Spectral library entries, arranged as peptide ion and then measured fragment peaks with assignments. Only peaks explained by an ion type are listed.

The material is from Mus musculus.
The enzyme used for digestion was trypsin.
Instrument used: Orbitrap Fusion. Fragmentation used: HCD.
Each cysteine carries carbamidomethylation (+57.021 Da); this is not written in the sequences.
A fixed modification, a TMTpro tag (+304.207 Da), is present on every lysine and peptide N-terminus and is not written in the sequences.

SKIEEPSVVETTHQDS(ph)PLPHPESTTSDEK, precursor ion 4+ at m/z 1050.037
110.071	10	imm(H)
207.124	10	internal PH-CO
235.119	16	internal PH
305.214	9	intact tag
451.319	13	y1
469.321	12	b3++
533.842	14	b4++
580.362	18	y2
598.362	33	b5++
649.327	19	y9++
739.938	13	b8++
740.445	14	b8++ isotope
766.382	28	y11++
782.422	9	y4
789.473	14	b9++
853.994	13	b10++
871.449	20	y13++
883.470	8	y5
889.458	8	b18+++
904.521	7	b11++
905.959	7	y14-H3PO4++
946.036	7	b12-H2O++
984.517	6	y6
1025.542	30	precursor-H3PO4++++
1025.789	100	precursor-H3PO4++++ isotope
1026.039	91	precursor-H3PO4++++ 2nd isotope
1045.781	16	precursor-NH3++++
1046.032	14	precursor-NH3++++ isotope
1071.543	11	y7
1145.116	9	b15++
1179.629	26	b16-H3PO4++
1195.718	9	b5
1284.686	7	b18-H3PO4++
1285.189	13	b18-H3PO4++ isotope
1297.645	50	y9
1531.748	11	y11
Reliability: 98%

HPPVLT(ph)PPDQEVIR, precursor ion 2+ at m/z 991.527
110.071	6	imm(H)
175.119	7	y1
294.181	3	internal PPV
305.214	10	intact tag
387.272	3	y3
414.278	42	a1
442.273	100	b1
539.328	4	b2
644.373	22	y5
673.376	3	y12-H3PO4++
673.883	3	y12-H3PO4++ isotope
721.903	15	y13-H3PO4++
770.895	6	y13++
771.394	6	y13++ isotope
931.568	24	b6-H3PO4
935.495	4	y8-H2O
936.487	5	y8-NH3
942.538	15	precursor-H3PO4++
943.039	22	precursor-H3PO4++ isotope
953.504	79	y8
1036.544	6	y9-H3PO4
1149.631	4	y10-H3PO4
1345.753	4	y12-H3PO4
1442.798	35	y13-H3PO4
1443.803	36	y13-H3PO4 isotope
1540.786	3	y13
1541.785	5	y13 isotope
Reliability: 99%

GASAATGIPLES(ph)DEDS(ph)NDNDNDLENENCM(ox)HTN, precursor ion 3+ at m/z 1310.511
110.072	6	imm(H)
211.145	8	internal IP
305.214	11	intact tag
353.158	10	y3-H2O
371.168	14	y3
433.274	11	b2
518.202	6	y4
520.307	10	b3
591.343	26	b4
662.379	24	b5
678.233	13	y5
763.424	25	b6
792.277	10	y6
802.438	16	b7-H2O
820.449	96	b7
903.308	8	y7-H2O
905.537	31	a8
915.525	6	b8-H2O
921.320	9	y7
933.532	100	b8
971.369	8	y8-CH4SO
1018.341	6	y8-NH3
1035.364	8	y8
1143.678	9	b10
1164.399	10	y9
1277.491	9	y10
Reliability: 99%

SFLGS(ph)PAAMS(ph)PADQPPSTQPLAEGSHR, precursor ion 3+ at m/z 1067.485
169.098	11	internal PA
175.119	18	y1
392.248	23	b1
456.231	18	y4
511.253	14	internal PPSTQ
539.316	16	b2
585.272	10	y5
640.323	13	y12++
652.405	19	b3
656.310	10	y6
688.851	100	y13++
709.424	12	b4
743.874	10	y14-H2O++
778.443	62	b5-H3PO4
866.449	82	y8
946.533	26	b7-H3PO4
994.506	21	y9
1017.573	20	b8-H3PO4
1018.572	21	b8-H3PO4 isotope
1044.511	21	b7
1115.547	19	b8
1148.606	11	b9-H3PO4
1182.587	13	y11
1279.640	29	y12
1315.598	11	b10-H3PO4
1376.689	55	y13
Reliability: 99%